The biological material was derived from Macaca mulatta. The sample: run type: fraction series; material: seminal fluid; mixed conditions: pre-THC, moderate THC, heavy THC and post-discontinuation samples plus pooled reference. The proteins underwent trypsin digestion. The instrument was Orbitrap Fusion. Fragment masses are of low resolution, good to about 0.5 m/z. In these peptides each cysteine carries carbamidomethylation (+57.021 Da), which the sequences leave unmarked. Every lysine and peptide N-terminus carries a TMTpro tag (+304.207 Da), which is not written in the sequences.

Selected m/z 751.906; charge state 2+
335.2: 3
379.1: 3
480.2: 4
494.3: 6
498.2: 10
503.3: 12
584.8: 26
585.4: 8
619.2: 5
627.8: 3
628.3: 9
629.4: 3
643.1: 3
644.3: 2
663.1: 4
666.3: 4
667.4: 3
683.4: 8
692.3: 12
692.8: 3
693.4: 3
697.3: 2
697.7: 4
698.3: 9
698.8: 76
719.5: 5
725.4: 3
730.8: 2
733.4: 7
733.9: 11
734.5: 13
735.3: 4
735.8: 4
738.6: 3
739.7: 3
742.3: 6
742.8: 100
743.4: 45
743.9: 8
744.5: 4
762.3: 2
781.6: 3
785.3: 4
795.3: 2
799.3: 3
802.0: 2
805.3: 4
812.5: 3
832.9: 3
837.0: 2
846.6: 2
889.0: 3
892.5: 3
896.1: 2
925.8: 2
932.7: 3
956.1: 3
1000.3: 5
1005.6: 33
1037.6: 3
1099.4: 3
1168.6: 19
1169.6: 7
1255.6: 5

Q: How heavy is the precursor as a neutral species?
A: It is 1501.797 Da, since (m/z − 1.00728) × 2 gives that value.

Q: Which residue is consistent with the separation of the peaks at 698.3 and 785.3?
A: Difference 87.0, in line with serine (S) (residue mass 87.0).

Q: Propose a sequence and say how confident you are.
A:
  VVSQSSIYSQT	confident

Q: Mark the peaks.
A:
335.2	y3
480.2	y4-H2O
498.2	y4
503.3	b2
698.3	y6
742.8	precursor-H2O^2+
785.3	y7
892.5	b6
1000.3	y9
1005.6	b7
1168.6	b8
1169.6	b8 iso1
1255.6	b9